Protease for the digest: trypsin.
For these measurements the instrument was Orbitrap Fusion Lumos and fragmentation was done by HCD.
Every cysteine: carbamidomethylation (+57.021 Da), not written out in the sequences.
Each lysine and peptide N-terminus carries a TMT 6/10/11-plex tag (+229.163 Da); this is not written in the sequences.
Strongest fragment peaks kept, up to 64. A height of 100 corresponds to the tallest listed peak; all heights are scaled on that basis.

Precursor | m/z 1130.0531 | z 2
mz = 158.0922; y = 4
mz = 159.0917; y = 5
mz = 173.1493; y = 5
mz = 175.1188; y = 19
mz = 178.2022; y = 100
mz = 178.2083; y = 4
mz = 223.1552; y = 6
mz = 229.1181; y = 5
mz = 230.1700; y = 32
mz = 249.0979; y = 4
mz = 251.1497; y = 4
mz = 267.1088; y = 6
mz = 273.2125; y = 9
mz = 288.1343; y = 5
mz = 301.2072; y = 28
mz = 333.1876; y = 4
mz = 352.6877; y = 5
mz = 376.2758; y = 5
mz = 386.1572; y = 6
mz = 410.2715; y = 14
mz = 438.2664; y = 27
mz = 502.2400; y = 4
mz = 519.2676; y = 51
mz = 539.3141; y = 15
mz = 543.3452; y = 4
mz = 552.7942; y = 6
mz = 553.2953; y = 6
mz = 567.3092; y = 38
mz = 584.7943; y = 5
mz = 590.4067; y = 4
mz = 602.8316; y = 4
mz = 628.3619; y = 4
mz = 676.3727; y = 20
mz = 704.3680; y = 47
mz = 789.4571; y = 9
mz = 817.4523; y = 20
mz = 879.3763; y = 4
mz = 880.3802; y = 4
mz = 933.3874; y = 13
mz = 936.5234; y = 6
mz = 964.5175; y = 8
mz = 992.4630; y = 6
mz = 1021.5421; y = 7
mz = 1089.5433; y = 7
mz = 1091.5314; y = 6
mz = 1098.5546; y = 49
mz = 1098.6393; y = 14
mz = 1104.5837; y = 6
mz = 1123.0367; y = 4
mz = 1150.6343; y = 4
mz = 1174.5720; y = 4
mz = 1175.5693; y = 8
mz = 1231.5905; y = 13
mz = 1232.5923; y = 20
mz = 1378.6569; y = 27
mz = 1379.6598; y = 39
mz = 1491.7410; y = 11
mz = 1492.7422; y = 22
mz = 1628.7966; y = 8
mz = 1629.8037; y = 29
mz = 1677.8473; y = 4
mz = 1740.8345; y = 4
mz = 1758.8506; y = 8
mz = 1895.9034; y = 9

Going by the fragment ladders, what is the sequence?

Precursor m/z = 1130.0531, charge = 2+, neutral mass = 2258.092 Da.

y series read C-terminus first; origin at water plus a proton (19.018):
y1 175.1188: +156.1010 = R
y3 333.1876: +158.0688 = maybe A + S, or G + T; order not shown
y4 519.2676: +186.0800 = W
y ion 879.3763: +360.1087 = a gap of unknown composition
y ion 992.4630: +113.0867 = L/I
y ion 1091.5314: +99.0684 = V
Last y -> MH+ (whole peptide): 1167.57 = a gap of unknown composition

Beginning at a proton (1.007), read the b ions from the N-terminus:
b1 301.2072: +300.1999 = A with the terminal +229.16
b2 438.2664: +137.0592 = H
b3 567.3092: +129.0428 = E
b4 704.3680: +137.0588 = H
b5 817.4523: +113.0843 = L/I
b6 964.5175: +147.0652 = F
b7 1021.5421: +57.0246 = G
b ion 1740.8345: +719.2924 = a gap of unknown composition

Joining the ladders at b 1021.5421 and y 1091.5314: 147.03 = M(+15.99)

These steps get as far as AHEHLFGM[Oxidation]VL<360.1087>W<158.0688>R, leaving the gaps open. Leu and Ile weigh the same, so both are written L.

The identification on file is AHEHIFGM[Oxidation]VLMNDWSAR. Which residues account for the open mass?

360.1087: MND, 360.110 by calculation
158.0688: SA, 158.069 by calculation
The peptide's calculated mass is 2258.093 Da.

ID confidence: 99%
What each peak is:
158.0922: y1-NH3
159.0917: Imm-W
175.1188: y1
230.1700: tag ion
273.2125: a1
301.2072: b1
333.1876: y3
410.2715: a2
438.2664: b2
502.2400: y4-NH3
519.2676: y4
539.3141: a3
567.3092: b3
584.7943: b8^2+
676.3727: a4
704.3680: b4
789.4571: a5
817.4523: b5
879.3763: y7
880.3802: y7 isotope
936.5234: a6
964.5175: b6
992.4630: y8
1021.5421: b7
1091.5314: y9
1104.5837: b8-CH4SO
1174.5720: y10-CH4SO
1231.5905: y11-CH4SO
1378.6569: y12-CH4SO
1379.6598: y12-CH4SO isotope
1491.7410: y13-CH4SO
1628.7966: y14-CH4SO
1740.8345: b13